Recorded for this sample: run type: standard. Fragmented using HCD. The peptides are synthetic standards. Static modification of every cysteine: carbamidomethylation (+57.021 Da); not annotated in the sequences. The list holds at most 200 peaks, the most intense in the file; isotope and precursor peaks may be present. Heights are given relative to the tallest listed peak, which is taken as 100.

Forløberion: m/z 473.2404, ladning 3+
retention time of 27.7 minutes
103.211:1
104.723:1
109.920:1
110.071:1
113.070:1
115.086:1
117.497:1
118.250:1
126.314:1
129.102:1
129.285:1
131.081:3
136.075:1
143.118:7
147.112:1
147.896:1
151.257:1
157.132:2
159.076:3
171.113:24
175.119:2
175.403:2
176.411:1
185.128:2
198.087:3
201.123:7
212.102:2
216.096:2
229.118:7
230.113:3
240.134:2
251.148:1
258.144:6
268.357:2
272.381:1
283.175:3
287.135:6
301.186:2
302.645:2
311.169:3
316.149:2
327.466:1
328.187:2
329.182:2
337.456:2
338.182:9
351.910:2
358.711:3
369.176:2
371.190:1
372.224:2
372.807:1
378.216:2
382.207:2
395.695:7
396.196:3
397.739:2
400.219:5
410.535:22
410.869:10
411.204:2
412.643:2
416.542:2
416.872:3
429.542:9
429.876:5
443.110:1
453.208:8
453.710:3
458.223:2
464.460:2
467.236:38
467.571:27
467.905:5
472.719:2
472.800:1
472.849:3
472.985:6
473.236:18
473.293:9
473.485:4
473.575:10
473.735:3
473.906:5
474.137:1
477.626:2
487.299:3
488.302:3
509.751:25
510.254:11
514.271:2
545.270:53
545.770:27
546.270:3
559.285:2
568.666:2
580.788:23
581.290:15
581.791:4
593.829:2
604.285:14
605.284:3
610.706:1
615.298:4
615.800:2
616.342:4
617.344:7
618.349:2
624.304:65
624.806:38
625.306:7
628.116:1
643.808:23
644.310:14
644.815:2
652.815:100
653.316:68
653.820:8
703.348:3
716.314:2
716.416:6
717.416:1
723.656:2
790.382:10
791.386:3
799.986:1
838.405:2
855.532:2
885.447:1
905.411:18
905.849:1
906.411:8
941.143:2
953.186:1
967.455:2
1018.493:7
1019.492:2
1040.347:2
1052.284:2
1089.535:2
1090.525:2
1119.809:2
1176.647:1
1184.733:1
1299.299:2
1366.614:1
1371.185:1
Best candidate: LGSAALDSVHEYR, probability 99%
Mods: none
Bond coverage: 11 of 12
Neutral mass: 1416.699 Da
Ions assigned:
110.071 → H immonium
131.081 → int. SA-CO
136.075 → Y immonium
143.118 → a(2)
157.132 → int. AL-CO
159.076 → int. SA
171.113 → b(2)
175.119 → y(1)
185.128 → int. AL
198.087 → int. GSA-H2O
201.123 → int. LD-CO
212.102 → int. SAA-H2O
216.096 → int. GSA
229.118 → int. LD
230.113 → int. SAA
240.134 → b(3)-H2O
258.144 → b(3)
287.135 → int. GSAA
301.186 → a(4)
302.645 → y(4)++
311.169 → b(4)-H2O
316.149 → int. LDS
329.182 → b(4)
338.182 → y(2)
371.190 → int. AALD
372.224 → a(5)
382.207 → b(5)-H2O
395.695 → y(6)++
396.196 → y(6)++ isotope
400.219 → b(5)
416.542 → y(11)+++
453.208 → y(7)++
453.710 → y(7)++ isotope
467.236 → precursor-H2O+++
467.571 → precursor-H2O+++ isotope
467.905 → precursor-H2O+++ 2nd isotope
509.751 → y(8)++
510.254 → y(8)++ isotope
545.270 → y(9)++
545.770 → y(9)++ isotope
546.270 → y(9)++ 2nd isotope
580.788 → y(10)++
581.290 → y(10)++ isotope
581.791 → y(10)++ 2nd isotope
604.285 → y(4)
605.284 → y(4) isotope
615.298 → y(11)-H2O++
615.800 → y(11)-H2O++ isotope
624.304 → y(11)++
624.806 → y(11)++ isotope
625.306 → y(11)++ 2nd isotope
643.808 → y(12)-H2O++
644.310 → y(12)-H2O++ isotope
644.815 → y(12)-H2O++ 2nd isotope
652.815 → y(12)++
653.316 → y(12)++ isotope
653.820 → y(12)++ 2nd isotope
703.348 → y(5)
790.382 → y(6)
791.386 → y(6) isotope
905.411 → y(7)
906.411 → y(7) isotope
1018.493 → y(8)
1019.492 → y(8) isotope
1089.535 → y(9)